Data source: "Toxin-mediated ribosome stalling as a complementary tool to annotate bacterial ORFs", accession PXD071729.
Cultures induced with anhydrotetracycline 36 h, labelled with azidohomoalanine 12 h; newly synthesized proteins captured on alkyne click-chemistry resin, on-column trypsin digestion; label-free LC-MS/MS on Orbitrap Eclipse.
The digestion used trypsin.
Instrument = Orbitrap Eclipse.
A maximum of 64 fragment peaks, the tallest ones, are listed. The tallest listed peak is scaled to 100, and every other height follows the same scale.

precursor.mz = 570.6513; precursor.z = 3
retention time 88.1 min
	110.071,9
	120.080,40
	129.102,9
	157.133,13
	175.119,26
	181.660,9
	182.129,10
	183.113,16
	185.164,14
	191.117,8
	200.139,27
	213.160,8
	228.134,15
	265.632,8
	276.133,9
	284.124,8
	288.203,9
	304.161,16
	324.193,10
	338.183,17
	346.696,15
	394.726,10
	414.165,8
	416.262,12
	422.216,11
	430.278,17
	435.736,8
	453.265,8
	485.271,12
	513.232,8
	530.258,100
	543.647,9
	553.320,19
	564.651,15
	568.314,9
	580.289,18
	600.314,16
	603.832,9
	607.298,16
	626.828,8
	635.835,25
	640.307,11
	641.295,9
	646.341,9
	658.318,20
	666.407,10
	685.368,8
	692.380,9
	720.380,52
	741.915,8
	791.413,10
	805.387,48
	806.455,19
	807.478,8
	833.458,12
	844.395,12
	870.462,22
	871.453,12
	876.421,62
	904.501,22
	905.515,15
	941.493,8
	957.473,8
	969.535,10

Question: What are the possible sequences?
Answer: QVLVATEVGM(+15.99)LHQLR (0.99)

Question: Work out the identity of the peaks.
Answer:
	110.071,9 [H immonium]
	120.080,40 [none]
	129.102,9 [none]
	157.133,13 [none]
	175.119,26 [y1]
	181.660,9 [none]
	182.129,10 [none]
	183.113,16 [none]
	185.164,14 [none]
	191.117,8 [none]
	200.139,27 [a2]
	213.160,8 [none]
	228.134,15 [b2]
	265.632,8 [none]
	276.133,9 [none]
	284.124,8 [none]
	288.203,9 [y2]
	304.161,16 [none]
	324.193,10 [b3-NH3]
	338.183,17 [none]
	346.696,15 [none]
	394.726,10 [none]
	414.165,8 [none]
	416.262,12 [y3]
	422.216,11 [none]
	430.278,17 [none]
	435.736,8 [y7 2+]
	453.265,8 [none]
	485.271,12 [y8 2+]
	513.232,8 [none]
	530.258,100 [none]
	543.647,9 [none]
	553.320,19 [y4]
	564.651,15 [prec-H2O 3+]
	568.314,9 [y10-CH4SO 2+]
	580.289,18 [none]
	600.314,16 [y10 2+]
	603.832,9 [y11-CH4SO 2+]
	607.298,16 [none]
	626.828,8 [y11-H2O 2+]
	635.835,25 [y11 2+]
	640.307,11 [none]
	641.295,9 [none]
	646.341,9 [none]
	658.318,20 [none]
	666.407,10 [y5]
	685.368,8 [y12 2+]
	692.380,9 [none]
	720.380,52 [none]
	741.915,8 [y13 2+]
	791.413,10 [none]
	805.387,48 [none]
	806.455,19 [none]
	807.478,8 [none]
	833.458,12 [none]
	844.395,12 [none]
	870.462,22 [y7]
	871.453,12 [none]
	876.421,62 [none]
	904.501,22 [none]
	905.515,15 [none]
	941.493,8 [none]
	957.473,8 [none]
	969.535,10 [y8]

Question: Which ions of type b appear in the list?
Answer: b2.

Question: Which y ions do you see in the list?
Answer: y1, y2, y3, y4, y5, y7, y8, y10, y11, y12 and y13.